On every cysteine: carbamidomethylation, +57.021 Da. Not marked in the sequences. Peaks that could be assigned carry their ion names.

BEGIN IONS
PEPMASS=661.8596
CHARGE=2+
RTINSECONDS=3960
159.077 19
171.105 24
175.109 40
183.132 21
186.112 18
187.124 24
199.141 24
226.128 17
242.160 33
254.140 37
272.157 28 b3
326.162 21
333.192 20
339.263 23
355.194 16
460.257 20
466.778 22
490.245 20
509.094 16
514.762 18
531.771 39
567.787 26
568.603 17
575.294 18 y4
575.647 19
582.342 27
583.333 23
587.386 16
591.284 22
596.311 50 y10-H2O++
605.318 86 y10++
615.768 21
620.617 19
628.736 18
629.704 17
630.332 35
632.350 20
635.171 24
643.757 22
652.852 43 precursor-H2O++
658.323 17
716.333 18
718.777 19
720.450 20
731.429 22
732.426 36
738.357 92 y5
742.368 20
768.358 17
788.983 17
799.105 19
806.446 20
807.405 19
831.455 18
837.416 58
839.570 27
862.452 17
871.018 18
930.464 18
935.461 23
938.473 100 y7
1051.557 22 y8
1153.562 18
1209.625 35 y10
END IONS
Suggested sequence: IGTLTVYDVWR 0.99
Modified residues: none | Calculated mass: 1321.7030 Da | Error: +1.2 ppm | Bonds covered: 5 of 10 | Protein match: Cysteine repeat modular protein B (TGRH88_015880, A0A7J6KC99) | Observed mass: 1321.705 Da

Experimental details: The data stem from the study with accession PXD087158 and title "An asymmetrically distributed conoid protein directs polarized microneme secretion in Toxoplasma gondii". Sample species: Toxoplasma gondii ME49. Experimental condition: extract: streptavidin enrichment of biotinylated proteins, in-gel tryptic digest. The peptides come from proteins digested with trypsin.